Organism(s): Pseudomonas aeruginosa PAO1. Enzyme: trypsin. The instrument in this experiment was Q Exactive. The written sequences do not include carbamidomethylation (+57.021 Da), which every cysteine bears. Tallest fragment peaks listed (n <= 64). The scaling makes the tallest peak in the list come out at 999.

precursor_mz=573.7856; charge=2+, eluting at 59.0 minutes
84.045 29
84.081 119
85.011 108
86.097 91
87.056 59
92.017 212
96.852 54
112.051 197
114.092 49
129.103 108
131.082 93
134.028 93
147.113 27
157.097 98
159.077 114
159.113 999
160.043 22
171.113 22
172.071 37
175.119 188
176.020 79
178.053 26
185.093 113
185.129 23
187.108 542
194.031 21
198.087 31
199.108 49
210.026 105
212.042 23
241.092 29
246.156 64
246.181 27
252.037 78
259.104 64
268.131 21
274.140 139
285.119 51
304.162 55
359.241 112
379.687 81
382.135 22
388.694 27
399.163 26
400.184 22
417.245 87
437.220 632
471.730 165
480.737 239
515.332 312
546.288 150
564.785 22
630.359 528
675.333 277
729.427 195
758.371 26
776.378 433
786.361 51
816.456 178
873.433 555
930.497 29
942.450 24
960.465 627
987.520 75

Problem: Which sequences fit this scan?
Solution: SVSPTEELER
Probability correct: 0.99
Lower-ranked matches: nothing close

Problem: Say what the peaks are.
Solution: 84.045 immonium E-H2O | 86.097 immonium L/I | 157.097 internal SP-CO | 159.113 a(2) | 171.113 internal PT-CO | 175.119 y(1) | 185.093 internal SP | 187.108 b(2) | 199.108 internal PT | 274.140 b(3) | 304.162 y(2) | 379.687 y(6)-H2O++ | 388.694 y(6)++ | 417.245 y(3) | 437.220 y(7)++ | 471.730 y(8)-H2O++ | 480.737 y(8)++ | 546.288 y(4) | 564.785 p-H2O++ | 675.333 y(5) | 758.371 y(6)-H2O | 776.378 y(6) | 873.433 y(7) | 942.450 y(8)-H2O | 960.465 y(8)
Probably mixed in: ASGNSVDGVLAR/2 at m/z 573.30, with 159.077 b(2) | 246.156 y(2) | 359.241 y(3) | 515.332 y(5) | 630.359 y(6) | 729.427 y(7) | 816.456 y(8) | 930.497 y(9) | 987.520 y(10)